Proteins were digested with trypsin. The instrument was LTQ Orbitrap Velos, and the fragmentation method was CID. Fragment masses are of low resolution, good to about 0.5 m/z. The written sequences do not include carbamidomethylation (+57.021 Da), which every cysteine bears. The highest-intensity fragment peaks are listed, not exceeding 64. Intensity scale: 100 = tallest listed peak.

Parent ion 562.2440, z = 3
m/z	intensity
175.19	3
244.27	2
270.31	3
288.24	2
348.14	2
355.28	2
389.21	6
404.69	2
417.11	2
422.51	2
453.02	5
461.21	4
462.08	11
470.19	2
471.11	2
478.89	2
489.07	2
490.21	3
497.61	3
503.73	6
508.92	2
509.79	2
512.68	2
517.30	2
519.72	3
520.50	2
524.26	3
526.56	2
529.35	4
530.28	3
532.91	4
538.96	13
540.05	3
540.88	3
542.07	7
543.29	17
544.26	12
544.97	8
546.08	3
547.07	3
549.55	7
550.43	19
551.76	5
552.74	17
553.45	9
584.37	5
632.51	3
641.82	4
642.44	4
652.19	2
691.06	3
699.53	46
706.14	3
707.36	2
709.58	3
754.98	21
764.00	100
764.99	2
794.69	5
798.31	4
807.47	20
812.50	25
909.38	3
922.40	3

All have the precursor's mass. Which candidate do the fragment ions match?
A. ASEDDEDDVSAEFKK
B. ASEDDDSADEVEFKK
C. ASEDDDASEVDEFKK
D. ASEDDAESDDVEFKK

A (ASEDDEDDVSAEFKK). Match counts for b and y ions: 13 for A, 9 for B, 10 for C and 9 for D.

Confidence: secure
Fragment annotation: 764.00 y13++; 699.53 y12++; 754.98 y13-H2O++; 807.47 y14++; 538.96 y14+++; 462.08 y8++; 584.37 y10++; 641.82 y11++; 519.72 y9++; 404.69 y7++; 288.24 b3